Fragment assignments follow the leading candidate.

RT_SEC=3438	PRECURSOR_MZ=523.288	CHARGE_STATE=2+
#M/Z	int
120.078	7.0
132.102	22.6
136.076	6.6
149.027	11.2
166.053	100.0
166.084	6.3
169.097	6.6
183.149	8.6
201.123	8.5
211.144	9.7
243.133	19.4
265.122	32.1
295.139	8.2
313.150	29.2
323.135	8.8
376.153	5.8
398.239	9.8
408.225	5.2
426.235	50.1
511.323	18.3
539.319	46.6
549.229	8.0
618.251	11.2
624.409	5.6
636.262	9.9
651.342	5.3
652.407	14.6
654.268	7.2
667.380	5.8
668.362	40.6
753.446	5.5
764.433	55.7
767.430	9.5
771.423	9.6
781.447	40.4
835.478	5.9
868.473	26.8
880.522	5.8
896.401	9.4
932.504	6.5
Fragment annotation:
ion	m/z
y1 +M[Oxidation]	166.053
y2 +V	265.122
b2 +IP	211.144
b4 +SQ	426.235
b5 +I	539.319
b6 +L	652.407
b7 +E	781.447
b8 +V	880.522
y2-CH4SO	201.123
y3-H2O	376.153
y7-CH4SO	771.423
y8-CH4SO	868.473
b4-H2O	408.225
a2	183.149
a4	398.239
a5	511.323
a6	624.409
a7	753.446
int LE	243.133
int PSQ-H2O	295.139
int PSQ	313.150
int PSQILE	668.362
First choice: IPSQILEVM[Oxidation] (prob. 99%)
Elemental formula: C46H80N10O15S
Monoisotopic mass: 1044.5525 Da
Intensity explained: 71%
Bond coverage: 6 of 8
Source protein: tRNA (32-2'-O)-methyltransferase regulator THADA (THADA, Q6YHU6)
Position in protein: 477-485
Protein's organism: Homo sapiens

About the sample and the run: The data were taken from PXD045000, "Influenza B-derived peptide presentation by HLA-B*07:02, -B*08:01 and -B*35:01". Origin (species): Homo sapiens. Experimental condition: strain: C1R.B*35:01; material: B-lymphoblastoid cells; genotype: transfected with HLA-B*35:01; treatment: uninfected; extract: HLA class I peptides immunopurified with W6/32 antibody; fraction: pool 9. Enzyme field: none; sample not digested. The spectra were recorded on Q Exactive.